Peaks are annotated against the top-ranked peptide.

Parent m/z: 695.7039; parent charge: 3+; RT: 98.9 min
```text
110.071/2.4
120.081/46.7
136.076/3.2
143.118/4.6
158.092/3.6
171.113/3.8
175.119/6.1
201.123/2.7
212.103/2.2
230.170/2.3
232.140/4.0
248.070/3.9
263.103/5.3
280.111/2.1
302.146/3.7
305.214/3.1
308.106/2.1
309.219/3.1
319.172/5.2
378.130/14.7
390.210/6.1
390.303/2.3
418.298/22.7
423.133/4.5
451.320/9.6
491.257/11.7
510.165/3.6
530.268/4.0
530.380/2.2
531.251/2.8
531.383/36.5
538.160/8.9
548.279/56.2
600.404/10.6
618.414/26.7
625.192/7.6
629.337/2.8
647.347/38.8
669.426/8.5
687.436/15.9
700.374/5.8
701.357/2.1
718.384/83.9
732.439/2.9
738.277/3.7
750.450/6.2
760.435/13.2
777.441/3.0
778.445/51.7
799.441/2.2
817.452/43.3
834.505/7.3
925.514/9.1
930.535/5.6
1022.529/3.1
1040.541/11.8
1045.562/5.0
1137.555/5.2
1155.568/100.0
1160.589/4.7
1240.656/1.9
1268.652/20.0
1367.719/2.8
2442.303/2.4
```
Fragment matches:
* 175.119 = y1
* 232.140 = y2
* 319.172 = y3
* 390.210 = y4
* 491.257 = y5
* 548.279 = y6
* 647.347 = y7
* 718.384 = y8
* 817.452 = y9
* 930.535 = y10
* 1045.562 = y11
* 1160.589 = y12
* 418.298 = b1
* 531.383 = b2
* 618.414 = b3
* 778.445 = b4
* 925.514 = b5
* 1040.541 = b6
* 1155.568 = b7
* 1268.652 = b8
* 1367.719 = b9
* 158.092 = y1-NH3
* 302.146 = y3-NH3
* 530.268 = y6-H2O
* 531.251 = y6-NH3
* 629.337 = y7-H2O
* 700.374 = y8-H2O
* 701.357 = y8-NH3
* 799.441 = y9-H2O
* 600.404 = b3-H2O
* 760.435 = b4-H2O
* 1022.529 = b6-H2O
* 1137.555 = b7-H2O
* 390.303 = a1
* 750.450 = a4
* 1240.656 = a8
* 143.118 = internal VA-CO
* 171.113 = internal VA
* 201.123 = internal LS
* 248.070 = internal SC(cam)
* 263.103 = internal FD
* 280.111 = internal C(cam)F-CO
* 308.106 = internal C(cam)F
* 378.130 = internal FDD
* 423.133 = internal C(cam)FD
* 510.165 = internal SC(cam)FD
* 538.160 = internal C(cam)FDD
* 120.081 = imm F
* 305.214 = whole tag
Peptide call: (tmtpro)-LLSC(cam)FDDLVAVGTASGR
ID confidence: confident
Modified residues: a TMTpro tag on the N-terminus and carbamidomethylation on C4
Molecular formula: C84[13C]7H150N22[15N]2O29S
Calculated monoisotopic mass: 2084.0897 Da
Matched intensity: 90%
Cleavages seen: 16 of 16
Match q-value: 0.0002
From protein: Tectonin beta-propeller repeat containing 2 (Tecpr2, A0ABK0LI88)
Position in protein: 148-164
Neutral mass: 2084.090 Da

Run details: Species of origin: Rattus norvegicus. The sample: material: hippocampus; time: young adult (8 weeks old at start); tmt mix: ethanol gavage and water gavage rats; fraction: 12. Cleaved with trypsin. The measurements were made on Q Exactive HF.